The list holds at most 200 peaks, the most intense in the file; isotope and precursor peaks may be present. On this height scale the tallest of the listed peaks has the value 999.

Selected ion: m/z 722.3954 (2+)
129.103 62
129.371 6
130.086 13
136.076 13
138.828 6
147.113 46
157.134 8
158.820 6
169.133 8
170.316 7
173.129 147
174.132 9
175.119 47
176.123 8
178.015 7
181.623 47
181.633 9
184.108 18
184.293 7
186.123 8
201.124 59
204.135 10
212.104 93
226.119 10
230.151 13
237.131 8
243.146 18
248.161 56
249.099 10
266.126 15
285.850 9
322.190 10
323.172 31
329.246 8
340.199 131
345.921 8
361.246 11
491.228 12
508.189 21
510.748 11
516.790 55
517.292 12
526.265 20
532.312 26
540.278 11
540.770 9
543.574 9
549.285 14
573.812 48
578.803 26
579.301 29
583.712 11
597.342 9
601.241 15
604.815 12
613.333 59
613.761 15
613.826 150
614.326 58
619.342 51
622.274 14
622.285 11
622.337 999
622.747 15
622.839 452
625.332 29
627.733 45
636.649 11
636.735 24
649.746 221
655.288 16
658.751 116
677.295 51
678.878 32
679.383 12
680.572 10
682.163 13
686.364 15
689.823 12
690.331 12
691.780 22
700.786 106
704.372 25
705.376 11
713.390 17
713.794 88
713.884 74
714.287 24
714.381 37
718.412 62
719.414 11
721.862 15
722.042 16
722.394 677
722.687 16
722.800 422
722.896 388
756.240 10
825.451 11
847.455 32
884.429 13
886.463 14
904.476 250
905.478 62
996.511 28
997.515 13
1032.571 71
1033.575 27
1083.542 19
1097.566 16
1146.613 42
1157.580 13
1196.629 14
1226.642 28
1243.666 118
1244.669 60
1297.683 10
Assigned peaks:
147.113 y1
248.161 y2
361.246 y3
532.312 y5
619.342 y6
718.412 y7
847.455 y8
904.476 y9
1032.571 y10
516.790 y10^2
1146.613 y11
573.812 y11^2
1243.666 y12
622.337 y12^2
678.878 y13^2
201.124 b2
597.342 b6
825.451 b8
1083.542 b11
1196.629 b12
1297.683 b13
129.103 y1-H2O
130.086 y1-NH3
230.151 y2-H2O
886.463 y9-H2O
1226.642 y12-NH3
613.333 y12-H2O^2
613.826 y12-NH3^2
173.129 a2
713.390 prec-H2O^2
713.884 prec-NH3^2
722.394 prec^2
184.108 internal PN-CO
186.123 internal KG
212.104 internal PN
243.146 internal NK
340.199 internal PNK
526.265 internal PNKGE
625.332 internal PNKGEV
174.132 a2 isotope
517.292 y10^2 isotope
614.326 y12-NH3^2 isotope
622.839 y12^2 isotope
679.383 y13^2 isotope
714.381 prec-NH3^2 isotope
719.414 y7 isotope
722.896 prec^2 isotope
905.478 y9 isotope
1033.575 y10 isotope
1244.669 y12 isotope
First choice: SLPNKGEVSGNLTK
Confidence: 98%
PTMs: none

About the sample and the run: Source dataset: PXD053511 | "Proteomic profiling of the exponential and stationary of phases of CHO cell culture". The sample was taken from Cricetulus griseus. Cells treated briefly with cycloheximide, pelleted, RIPA lysis with sonication, semi-automated SP3 tryptic digestion; nano-LC C18 (50 cm PepMap) 140 min gradient, Orbitrap Eclipse positive-mode DDA with HCD, Orbitrap MS2. Conditions of this sample: strain: CHO-K1GS (non-antibody producing); material: cell pellet; medium: CD FortiCHO with 4 mM L-glutamine; treatment: cycloheximide before harvest; dose: 100 µg/ml for 5 min; time: 96 h (exponential phase). Digested with trypsin. Note that the data were acquired on Orbitrap Eclipse with HCD fragmentation.